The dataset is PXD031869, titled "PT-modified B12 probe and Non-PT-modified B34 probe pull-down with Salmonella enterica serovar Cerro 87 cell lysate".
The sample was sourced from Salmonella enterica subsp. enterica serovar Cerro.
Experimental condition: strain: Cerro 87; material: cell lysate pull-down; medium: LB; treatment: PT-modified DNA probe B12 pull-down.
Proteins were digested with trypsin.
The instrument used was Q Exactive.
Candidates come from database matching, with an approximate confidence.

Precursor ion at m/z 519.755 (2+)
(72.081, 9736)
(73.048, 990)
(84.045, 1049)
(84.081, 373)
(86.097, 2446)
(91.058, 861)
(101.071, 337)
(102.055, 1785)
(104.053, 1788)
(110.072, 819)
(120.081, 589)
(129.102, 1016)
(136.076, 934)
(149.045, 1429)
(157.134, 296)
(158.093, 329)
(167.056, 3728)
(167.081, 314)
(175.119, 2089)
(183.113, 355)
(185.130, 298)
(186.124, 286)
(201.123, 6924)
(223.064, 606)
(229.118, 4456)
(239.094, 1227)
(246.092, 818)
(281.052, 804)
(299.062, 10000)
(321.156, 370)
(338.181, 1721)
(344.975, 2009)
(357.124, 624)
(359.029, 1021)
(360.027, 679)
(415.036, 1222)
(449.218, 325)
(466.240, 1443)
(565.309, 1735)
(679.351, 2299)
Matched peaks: 175.119 y1, 338.181 y2, 466.240 y3, 565.309 y4, 679.351 y5, 229.118 b2, 158.093 y1-NH3, 321.156 y2-NH3, 449.218 y3-NH3, 201.123 a2, 246.092 int MN, 72.081 imm(V), 84.045 imm(E-H2O), 101.071 imm(Q), 102.055 imm(E), 104.053 imm(M), 136.076 imm(Y)
Peptide: VEMNVQYR
Assignment confidence: 0.99
Could also be: nothing close
Modified residues: none
Formula: C44H71N13O14S
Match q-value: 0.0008